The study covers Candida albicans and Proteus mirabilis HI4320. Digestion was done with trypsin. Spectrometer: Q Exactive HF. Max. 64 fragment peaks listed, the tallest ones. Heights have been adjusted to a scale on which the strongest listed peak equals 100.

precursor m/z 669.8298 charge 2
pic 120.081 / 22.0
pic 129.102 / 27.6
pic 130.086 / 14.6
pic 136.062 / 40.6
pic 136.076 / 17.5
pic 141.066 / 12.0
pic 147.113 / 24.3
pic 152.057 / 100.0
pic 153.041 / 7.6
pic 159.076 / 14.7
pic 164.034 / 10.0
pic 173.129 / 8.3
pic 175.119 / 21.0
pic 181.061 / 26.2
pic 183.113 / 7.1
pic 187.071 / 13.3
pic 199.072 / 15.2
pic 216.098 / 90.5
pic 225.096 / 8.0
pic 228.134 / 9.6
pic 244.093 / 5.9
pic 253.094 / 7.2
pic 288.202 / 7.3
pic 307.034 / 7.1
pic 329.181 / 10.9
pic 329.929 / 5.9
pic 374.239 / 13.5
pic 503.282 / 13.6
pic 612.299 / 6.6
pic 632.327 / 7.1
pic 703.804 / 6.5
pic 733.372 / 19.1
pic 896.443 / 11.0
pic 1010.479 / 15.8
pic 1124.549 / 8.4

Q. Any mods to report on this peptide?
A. Negative.

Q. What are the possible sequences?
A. {"SQLNYTEENLK": "99%"}

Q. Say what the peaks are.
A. 216.10: b2+ | 129.10: y1-H2O+ | 147.11: y1+ | 733.37: y6+ | 136.08: imm. Y | 1010.48: y8+ | 199.07: b2-NH3+ | 130.09: y1-NH3+ | 503.28: y4+ | 374.24: y3+ | 896.44: y7+ | 329.18: b3+ | 632.33: y5+

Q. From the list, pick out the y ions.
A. y1, y3, y4, y5, y6, y7 and y8.

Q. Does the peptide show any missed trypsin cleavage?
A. None present.